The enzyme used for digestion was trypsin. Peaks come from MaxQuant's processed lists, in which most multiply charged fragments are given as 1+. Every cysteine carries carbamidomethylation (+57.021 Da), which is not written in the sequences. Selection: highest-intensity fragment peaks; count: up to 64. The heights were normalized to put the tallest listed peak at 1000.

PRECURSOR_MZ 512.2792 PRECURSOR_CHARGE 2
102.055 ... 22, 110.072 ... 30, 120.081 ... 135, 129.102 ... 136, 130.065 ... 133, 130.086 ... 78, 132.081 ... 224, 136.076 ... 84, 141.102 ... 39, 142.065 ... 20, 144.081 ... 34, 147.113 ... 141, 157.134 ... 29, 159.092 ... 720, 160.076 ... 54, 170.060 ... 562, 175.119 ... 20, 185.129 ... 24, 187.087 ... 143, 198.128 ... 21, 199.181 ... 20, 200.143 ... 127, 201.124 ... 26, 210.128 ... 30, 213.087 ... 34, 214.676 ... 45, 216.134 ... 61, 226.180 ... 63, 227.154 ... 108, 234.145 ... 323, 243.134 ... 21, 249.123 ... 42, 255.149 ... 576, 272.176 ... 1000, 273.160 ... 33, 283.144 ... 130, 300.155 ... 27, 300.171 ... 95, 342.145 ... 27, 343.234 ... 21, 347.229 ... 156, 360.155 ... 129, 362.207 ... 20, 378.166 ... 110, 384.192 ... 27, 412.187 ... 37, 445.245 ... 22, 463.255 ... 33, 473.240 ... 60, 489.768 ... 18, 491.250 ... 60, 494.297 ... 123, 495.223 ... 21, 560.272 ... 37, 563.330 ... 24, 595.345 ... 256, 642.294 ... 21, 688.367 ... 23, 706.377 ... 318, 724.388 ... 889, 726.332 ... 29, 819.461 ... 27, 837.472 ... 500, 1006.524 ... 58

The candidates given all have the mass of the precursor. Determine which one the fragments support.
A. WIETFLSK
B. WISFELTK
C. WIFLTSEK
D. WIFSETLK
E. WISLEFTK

Answer: A, WIETFLSK.

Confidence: confident
Matched peaks: 102.06 = imm(E), 120.08 = imm(F), 129.10 = y1-H2O, 130.09 = y1-NH3, 147.11 = y1, 159.09 = imm(W), 201.12 = internal LS, 216.13 = y2-H2O, 234.15 = y2, 243.13 = internal IE, 249.12 = internal TF, 272.18 = a2, 300.17 = b2, 347.23 = y3, 360.16 = internal ETF-H2O, 362.21 = internal TFL, 378.17 = internal ETF, 491.25 = internal IETF, 494.30 = y4, 595.35 = y5, 706.38 = y6-H2O, 724.39 = y6, 819.46 = y7-H2O, 837.47 = y7